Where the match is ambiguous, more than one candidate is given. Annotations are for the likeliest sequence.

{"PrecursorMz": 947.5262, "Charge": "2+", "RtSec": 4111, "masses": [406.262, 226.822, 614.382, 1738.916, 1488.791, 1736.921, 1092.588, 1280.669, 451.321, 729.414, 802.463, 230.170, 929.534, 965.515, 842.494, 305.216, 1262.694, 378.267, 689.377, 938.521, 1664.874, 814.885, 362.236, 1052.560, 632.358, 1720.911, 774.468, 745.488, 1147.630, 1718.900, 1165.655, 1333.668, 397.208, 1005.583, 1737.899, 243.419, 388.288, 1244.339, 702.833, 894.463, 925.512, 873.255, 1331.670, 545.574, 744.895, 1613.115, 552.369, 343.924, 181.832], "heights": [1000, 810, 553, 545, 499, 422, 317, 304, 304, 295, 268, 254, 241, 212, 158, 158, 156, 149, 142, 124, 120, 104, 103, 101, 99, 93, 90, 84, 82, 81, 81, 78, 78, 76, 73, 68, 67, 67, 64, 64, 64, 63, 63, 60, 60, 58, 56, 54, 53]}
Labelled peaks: y1 +K[+304.2071] at 451.32, y2 +Y at 614.38, y3 +D at 729.41, y4 +I at 842.49, y5 +S at 929.53, y6 +Y at 1092.59, y8 +GL at 1262.69, y10 +PE at 1488.79, y10²⁺ at 744.90, b1 +[+304.2071]-T at 406.26, b3 +PE at 632.36, b4 +G at 689.38, b5 +L at 802.46, b7 +YS at 1052.56, b9 +ID at 1280.67, b8-H2O at 1147.63, a1 at 378.27, a5 at 774.47, prec-H2O²⁺ at 938.52, PEGL internal at 397.21, cleaved tag at 305.22
Call: [+304.2071]-TPEGLYSIDYK[+304.2071] (prob. 65%); alternatively [+304.2071]-TPEGIYSIDYK[+304.2071] (prob. 35%)
These differ only by I and L, which have the same mass.
Measured neutral mass: 1893.038 Da

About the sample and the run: Taxon: Bdellovibrio bacteriovorus HD100. Conditions of this sample: strain: HD100 and K-12 MG1655; material: cell pellet; genotype: wild type; medium: Ca/HEPES buffer. The digestion used trypsin. Measured on Orbitrap Fusion Lumos.